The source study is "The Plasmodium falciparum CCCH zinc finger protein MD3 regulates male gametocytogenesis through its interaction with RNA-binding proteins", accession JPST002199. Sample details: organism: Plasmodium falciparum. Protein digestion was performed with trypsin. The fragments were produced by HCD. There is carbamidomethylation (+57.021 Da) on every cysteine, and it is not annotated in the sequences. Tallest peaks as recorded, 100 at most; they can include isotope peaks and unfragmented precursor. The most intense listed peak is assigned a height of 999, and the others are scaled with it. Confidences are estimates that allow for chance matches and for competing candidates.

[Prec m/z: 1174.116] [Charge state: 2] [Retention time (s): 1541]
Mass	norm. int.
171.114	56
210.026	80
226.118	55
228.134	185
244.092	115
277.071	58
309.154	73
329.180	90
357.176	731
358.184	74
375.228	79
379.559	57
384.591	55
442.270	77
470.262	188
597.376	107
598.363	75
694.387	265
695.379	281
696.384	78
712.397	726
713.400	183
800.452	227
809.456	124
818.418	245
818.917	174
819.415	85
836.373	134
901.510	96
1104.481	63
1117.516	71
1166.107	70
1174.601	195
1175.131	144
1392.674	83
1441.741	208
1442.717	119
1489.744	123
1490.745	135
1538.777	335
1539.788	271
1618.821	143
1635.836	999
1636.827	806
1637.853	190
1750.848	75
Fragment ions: 375.228 = y3+, 800.452 = y7+, 901.510 = y8+, 1441.741 = y14+, 1538.777 = y15+, 1635.836 = y16+, 818.418 = y16++, 228.134 = b2+, 357.176 = b3+, 470.262 = b4+, 598.363 = b5+, 712.397 = b6+, 809.456 = b7+, 1618.821 = y16-NH3+, 694.387 = b6-H2O+, 695.379 = b6-NH3+, 329.180 = a3+, 442.270 = a4+, 244.092 = NE internal, 309.154 = NPP internal, 696.384 = b6-NH3+ M+1, 713.400 = b6+ M+1, 818.917 = y16++ M+1, 819.415 = y16++ M+2, 1539.788 = y15+ M+1, 1636.827 = y16+ M+1
Shortlist:
  INEIKNPPPANSGNTPNTLLDK: 90%
Elemental formula: C101H167N29O35
Intensity explained: 78%
Bonds covered: 10 of 21
Residues the ladder does not order: I1-N2, P9-N14, P16-L19, L20-K22